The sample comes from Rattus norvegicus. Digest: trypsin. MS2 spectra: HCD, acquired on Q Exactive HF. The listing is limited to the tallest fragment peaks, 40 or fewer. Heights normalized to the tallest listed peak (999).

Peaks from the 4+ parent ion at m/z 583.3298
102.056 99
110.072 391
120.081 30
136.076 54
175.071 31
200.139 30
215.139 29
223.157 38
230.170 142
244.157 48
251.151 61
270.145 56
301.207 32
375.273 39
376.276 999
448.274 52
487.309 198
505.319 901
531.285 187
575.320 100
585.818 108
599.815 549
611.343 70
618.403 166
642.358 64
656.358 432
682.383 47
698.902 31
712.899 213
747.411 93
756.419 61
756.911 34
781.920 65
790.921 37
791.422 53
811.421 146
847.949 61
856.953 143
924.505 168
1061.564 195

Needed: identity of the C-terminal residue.
Residue: lysine (K).

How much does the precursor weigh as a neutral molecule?
Multiplying (m/z − 1.00728) by 4 gives a neutral mass of 2329.290 Da.

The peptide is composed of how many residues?
It has 16 residues.

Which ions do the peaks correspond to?
y1 +K(tmt) at 376.276, y2 +E at 505.319, y3 +L at 618.403, b1 +(tmt)-A at 301.207, b2 +F at 448.274, b3 +Y at 611.343, b4 +A at 682.383, b5 +E at 811.421, b6 +L at 924.505, b7 +H at 1061.564, b7^2+ at 531.285, b8^2+ +H at 599.815, b9^2+ +I at 656.358, b10^2+ +I at 712.899, b11^2+ +S at 756.419, b13^2+ +SN at 856.953, y2-H2O at 487.309, y2-H2O^2+ at 244.157, b11-H2O^2+ at 747.411, b12-H2O^2+ at 790.921, b13-H2O^2+ at 847.949, internal-SS at 175.071, internal-LH-CO at 223.157, internal-LH at 251.151, immonium E at 102.056, immonium H at 110.072, immonium F at 120.081, immonium Y at 136.076, intact tag at 230.170, b12-H2O^2+ isotope at 791.422

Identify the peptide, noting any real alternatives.
1) (tmt)-AFYAELHHIISSNLEK(tmt) [0.99]

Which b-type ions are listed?
b1, b2, b3, b4, b5, b6, b7, b8, b9, b10, b11 and b13.

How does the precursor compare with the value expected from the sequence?
That is an error of +2.8 ppm, since the calculated m/z is 583.3282.

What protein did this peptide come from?
Proteasome activator complex subunit 2 (Psme2, Q63798), residues 210 to 225 (other genes whose proteins hold it: 1).

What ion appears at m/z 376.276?
m/z 376.276, ion y1, the last residue (K), charge 1+.